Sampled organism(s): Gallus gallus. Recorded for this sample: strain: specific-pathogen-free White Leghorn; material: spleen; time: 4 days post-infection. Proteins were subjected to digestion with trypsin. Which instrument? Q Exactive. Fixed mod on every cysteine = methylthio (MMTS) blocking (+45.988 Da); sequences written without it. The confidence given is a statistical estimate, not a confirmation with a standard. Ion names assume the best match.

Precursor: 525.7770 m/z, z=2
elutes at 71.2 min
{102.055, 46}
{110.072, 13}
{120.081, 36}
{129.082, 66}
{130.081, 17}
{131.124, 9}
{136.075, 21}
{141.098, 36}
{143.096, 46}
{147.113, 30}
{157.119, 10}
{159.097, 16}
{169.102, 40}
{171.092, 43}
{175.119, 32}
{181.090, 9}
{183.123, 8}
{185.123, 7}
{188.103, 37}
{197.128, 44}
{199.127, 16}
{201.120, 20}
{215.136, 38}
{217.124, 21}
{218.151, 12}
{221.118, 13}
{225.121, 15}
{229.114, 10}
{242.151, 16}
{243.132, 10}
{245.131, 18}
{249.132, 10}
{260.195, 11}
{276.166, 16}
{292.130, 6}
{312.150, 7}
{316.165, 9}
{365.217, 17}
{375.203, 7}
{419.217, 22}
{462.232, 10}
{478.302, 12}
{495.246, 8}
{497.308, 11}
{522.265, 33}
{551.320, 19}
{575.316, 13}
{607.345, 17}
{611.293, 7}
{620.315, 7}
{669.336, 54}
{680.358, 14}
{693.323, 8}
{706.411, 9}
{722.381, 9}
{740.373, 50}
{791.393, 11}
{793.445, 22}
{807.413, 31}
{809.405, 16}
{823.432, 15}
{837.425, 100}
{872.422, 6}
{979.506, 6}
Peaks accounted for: 147.11 (y1 +K) | 218.15 (y2 +A) | 365.22 (y3 +F) | 478.30 (y4 +L) | 607.35 (y5 +E) | 706.41 (y6 +V) | 793.45 (y7 +S) | 979.51 (y9 +GE) | 201.12 (y2-NH3) | 102.06 (E immonium) | 120.08 (F immonium)
Candidate sequences: {"AGESVELFAK": "good"}
Molecular formula: C47H75N11O16; Mass error: +0.1 ppm; Cleavages seen: 8 of 9; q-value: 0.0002; Measured neutral mass: 1049.539 Da; Residues whose order the peaks leave open: G2-E3